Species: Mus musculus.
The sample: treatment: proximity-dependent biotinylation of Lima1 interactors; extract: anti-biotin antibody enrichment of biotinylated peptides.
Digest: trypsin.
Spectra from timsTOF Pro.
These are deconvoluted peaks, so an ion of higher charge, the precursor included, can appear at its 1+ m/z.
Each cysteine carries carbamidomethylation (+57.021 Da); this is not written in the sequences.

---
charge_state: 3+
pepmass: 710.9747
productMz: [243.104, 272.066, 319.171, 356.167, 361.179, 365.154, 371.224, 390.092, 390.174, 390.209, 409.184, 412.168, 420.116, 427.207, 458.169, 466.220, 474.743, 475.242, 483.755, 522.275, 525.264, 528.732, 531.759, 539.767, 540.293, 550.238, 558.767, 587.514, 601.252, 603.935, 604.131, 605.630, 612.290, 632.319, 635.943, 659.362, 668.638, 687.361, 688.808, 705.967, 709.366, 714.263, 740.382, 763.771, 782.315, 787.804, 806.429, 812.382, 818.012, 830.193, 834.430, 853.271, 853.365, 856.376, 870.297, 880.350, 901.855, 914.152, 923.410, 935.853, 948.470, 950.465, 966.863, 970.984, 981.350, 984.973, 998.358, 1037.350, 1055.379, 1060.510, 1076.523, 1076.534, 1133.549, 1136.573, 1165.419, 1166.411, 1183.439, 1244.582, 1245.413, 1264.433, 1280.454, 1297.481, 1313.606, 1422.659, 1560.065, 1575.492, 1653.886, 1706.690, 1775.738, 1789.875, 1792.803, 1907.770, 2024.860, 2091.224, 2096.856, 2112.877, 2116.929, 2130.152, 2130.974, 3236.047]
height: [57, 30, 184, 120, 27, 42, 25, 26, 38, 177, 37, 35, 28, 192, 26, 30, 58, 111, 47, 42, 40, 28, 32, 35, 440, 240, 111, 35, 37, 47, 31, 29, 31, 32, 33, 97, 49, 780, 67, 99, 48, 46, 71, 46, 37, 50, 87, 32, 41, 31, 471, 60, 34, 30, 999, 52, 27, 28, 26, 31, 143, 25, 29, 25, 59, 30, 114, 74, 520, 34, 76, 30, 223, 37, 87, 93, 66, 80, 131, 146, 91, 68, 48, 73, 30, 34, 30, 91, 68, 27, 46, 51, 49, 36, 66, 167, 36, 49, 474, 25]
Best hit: AHFALFFNQGQCCCAGSR [very strong]
PTMs: only the fixed ones | Monoisotopic mass: 2129.8982 Da | Share of listed intensity explained: 61% | Cleavages seen: 12 of 17 | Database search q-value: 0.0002 | Protein match: Aldehyde dehydrogenase, mitochondrial (Aldh2, P47738) | Position in protein: 309-326 | Precursor neutral mass: 2129.902 Da
Explained peaks: [(319.171, "y3"), (356.167, "b3"), (390.174, "int. FNQ"), (390.209, "y4"), (409.184, "int. FFN"), (427.207, "b4"), (466.220, "b8-NH3²⁺"), (474.743, "b8²⁺"), (540.293, "b5"), (550.238, "y5"), (558.767, "b10-NH3²⁺"), (659.362, "a6"), (687.361, "b6"), (714.263, "y12-NH3²⁺"), (787.804, "y13-NH3²⁺"), (806.429, "a7"), (834.430, "b7"), (853.271, "y7-NH3"), (870.297, "y7"), (948.470, "b8"), (998.358, "y8"), (1055.379, "y9"), (1076.534, "b9"), (1133.549, "b10"), (1165.419, "y10-H2O"), (1166.411, "y10-NH3"), (1183.439, "y10"), (1244.582, "b11-NH3"), (1280.454, "y11-NH3"), (1297.481, "y11"), (1775.738, "y15")]